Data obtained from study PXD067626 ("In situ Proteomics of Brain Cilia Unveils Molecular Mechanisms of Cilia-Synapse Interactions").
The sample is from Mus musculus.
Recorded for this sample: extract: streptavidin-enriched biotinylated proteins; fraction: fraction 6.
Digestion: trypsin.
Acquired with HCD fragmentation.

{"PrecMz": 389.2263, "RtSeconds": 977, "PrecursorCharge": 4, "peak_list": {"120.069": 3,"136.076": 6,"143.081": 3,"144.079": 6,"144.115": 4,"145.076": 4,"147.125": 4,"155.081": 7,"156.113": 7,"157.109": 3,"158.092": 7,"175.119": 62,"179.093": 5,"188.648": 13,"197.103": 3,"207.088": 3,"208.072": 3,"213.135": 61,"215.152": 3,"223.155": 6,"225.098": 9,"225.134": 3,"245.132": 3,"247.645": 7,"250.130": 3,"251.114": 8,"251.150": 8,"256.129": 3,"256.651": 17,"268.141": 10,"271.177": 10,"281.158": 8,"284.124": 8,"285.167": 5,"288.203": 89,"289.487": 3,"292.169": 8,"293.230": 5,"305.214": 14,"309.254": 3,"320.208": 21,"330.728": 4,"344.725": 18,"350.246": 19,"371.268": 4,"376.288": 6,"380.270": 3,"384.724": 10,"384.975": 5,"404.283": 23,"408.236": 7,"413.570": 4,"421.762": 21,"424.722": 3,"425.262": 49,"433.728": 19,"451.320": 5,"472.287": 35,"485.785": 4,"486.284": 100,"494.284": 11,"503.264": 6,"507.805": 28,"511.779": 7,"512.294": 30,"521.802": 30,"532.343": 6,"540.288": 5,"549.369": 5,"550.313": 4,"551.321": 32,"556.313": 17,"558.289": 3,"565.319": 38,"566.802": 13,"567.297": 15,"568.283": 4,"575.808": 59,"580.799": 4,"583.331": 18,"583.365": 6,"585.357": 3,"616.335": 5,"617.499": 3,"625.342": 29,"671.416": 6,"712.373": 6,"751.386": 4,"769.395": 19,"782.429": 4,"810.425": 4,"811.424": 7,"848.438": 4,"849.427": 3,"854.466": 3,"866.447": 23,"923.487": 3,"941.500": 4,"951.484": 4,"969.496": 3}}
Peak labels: y(1) +R (175.119), y(2) +L (288.203), y(3) +H (425.262), y(3)++ (213.135), y(4) +S (512.294), y(4)++ (256.651), y(5) +A (583.331), y(5)++ (292.169), y(6) +E (712.373), y(7) +G (769.395), y(8) +P (866.447), y(8)++ (433.728), y(8)+++ (289.487), y(9)++ +R (511.779), y(10)++ +Q (575.808), b(1) +(tmtpro)-V (404.283), b(2) +Q (532.343), b(3)++ +R (344.725), b(5)++ +PG (421.762), b(6)++ +E (486.284), b(7)++ +A (521.802), b(8)++ +S (565.319), y(1)-H2O (157.109), y(1)-NH3 (158.092), y(2)-NH3 (271.177), y(3)-NH3 (408.236), y(4)-H2O (494.284), y(4)-H2O++ (247.645), y(7)-H2O (751.386), y(8)-H2O (848.438), y(8)-NH3 (849.427), y(8)-H2O++ (424.722), y(9)-NH3++ (503.264), y(10)-H2O++ (566.802), y(10)-NH3++ (567.297), b(3)-NH3 (671.416), b(8)-H2O++ (556.313), a(1) (376.288), precursor-H2O++++ (384.724), PG internal (155.081), SH-CO internal (197.103), SH-H2O internal (207.088), HL-CO internal (223.155), SH internal (225.098), HL internal (251.150), PGE internal (284.124), QR internal (285.167), cleaved tag (305.214), precursor-H2O++++ M+1 (384.975)
Leading candidate: (tmtpro)-VQRPGEASHLR
Est. probability: 0.99
Other contenders: none in contention
PTMs: a TMTpro tag on the N-terminus; Mass error: +0.1 ppm; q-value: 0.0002; Protein match: Myotubularin-related protein 5 (Sbf1, Q6ZPE2); Position in protein: 489-499; Observed mass: 1552.876 Da